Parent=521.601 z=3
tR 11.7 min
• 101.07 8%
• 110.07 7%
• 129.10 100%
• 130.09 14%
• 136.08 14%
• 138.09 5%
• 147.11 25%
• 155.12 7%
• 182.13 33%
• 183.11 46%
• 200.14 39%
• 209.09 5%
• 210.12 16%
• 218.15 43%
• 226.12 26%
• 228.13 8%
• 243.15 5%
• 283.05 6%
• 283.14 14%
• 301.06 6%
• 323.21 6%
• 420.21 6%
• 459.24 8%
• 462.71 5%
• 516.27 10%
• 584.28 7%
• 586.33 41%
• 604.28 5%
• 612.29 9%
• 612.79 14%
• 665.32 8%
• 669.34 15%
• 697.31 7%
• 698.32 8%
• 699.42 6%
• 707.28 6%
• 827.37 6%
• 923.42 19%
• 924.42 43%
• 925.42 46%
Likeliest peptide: QVLGNKPENYSDAK
Probability: 90%
Molecular formula: C67H107N19O24 | Backbone bonds with an ion: 6 of 13 | Protein: D-lactate dehydrogenase [cytochrome] 1, mitochondrial (DLD1, P32891) | Position in protein: 116-129 | Protein's organism: Saccharomyces cerevisiae | Measured neutral mass: 1561.781 Da
Fragment ions:
• 101.07 8% a_1
• 110.07 7% ?
• 129.10 100% y_1-H2O
• 130.09 14% y_1-NH3
• 136.08 14% imm(Y)
• 138.09 5% ?
• 147.11 25% y_1
• 155.12 7% ?
• 182.13 33% ?
• 183.11 46% ?
• 200.14 39% a_2
• 209.09 5% ?
• 210.12 16% b_2-H2O
• 218.15 43% y_2
• 226.12 26% ?
• 228.13 8% b_2
• 243.15 5% ?
• 283.05 6% ?
• 283.14 14% ?
• 301.06 6% ?
• 323.21 6% b_3-H2O
• 420.21 6% y_4
• 459.24 8% ?
• 462.71 5% ?
• 516.27 10% ?
• 584.28 7% ?
• 586.33 41% ?
• 604.28 5% ?
• 612.29 9% ?
• 612.79 14% ?
• 665.32 8% ?
• 669.34 15% ?
• 697.31 7% y_6
• 698.32 8% ?
• 699.42 6% ?
• 707.28 6% ?
• 827.37 6% ?
• 923.42 19% y_8
• 924.42 43% ?
• 925.42 46% ?

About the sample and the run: The sample comes from Saccharomyces cerevisiae. Sample conditions: material: mitochondria; genotype: fmp40 deletion; method: Orbitrap Exploris 480, DDA positive mode. Digestion was done with trypsin. Fragmentation: HCD.